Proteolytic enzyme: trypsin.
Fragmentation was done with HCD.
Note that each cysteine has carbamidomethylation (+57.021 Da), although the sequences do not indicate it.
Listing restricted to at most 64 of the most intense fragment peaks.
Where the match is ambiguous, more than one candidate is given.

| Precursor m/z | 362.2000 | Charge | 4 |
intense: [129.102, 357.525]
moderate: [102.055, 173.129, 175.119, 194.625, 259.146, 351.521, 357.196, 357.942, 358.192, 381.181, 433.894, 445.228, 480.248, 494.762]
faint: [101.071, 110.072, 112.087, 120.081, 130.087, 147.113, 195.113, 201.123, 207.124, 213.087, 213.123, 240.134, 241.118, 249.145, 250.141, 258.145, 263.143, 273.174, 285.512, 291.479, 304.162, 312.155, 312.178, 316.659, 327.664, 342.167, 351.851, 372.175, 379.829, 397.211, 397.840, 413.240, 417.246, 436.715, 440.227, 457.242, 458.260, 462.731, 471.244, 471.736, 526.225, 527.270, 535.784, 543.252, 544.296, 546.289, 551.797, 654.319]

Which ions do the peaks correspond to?
175.119	y_1
194.625	y_3^2
130.087	y_3^3
259.146	y_4^2
316.659	y_5^2
381.181	y_6^2
445.228	y_7^2
494.762	y_8^2
544.296	y_9^2
258.145	b_2
458.260	b_4
250.141	y_4-H2O^2
372.175	y_6-H2O^2
436.715	y_7-NH3^2
535.784	y_9-NH3^2
240.134	b_2-H2O
241.118	b_2-NH3
342.167	b_3-NH3
357.942	prec-NH3^4
102.055	Imm-E
112.087	Imm-R-NH3
358.192	prec-NH3^4 M+1

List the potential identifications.
KETVVKEDEGRR
Probability correct: 99%

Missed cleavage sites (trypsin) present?
Yes; the enzyme missed 3, after K1, K6 and R11.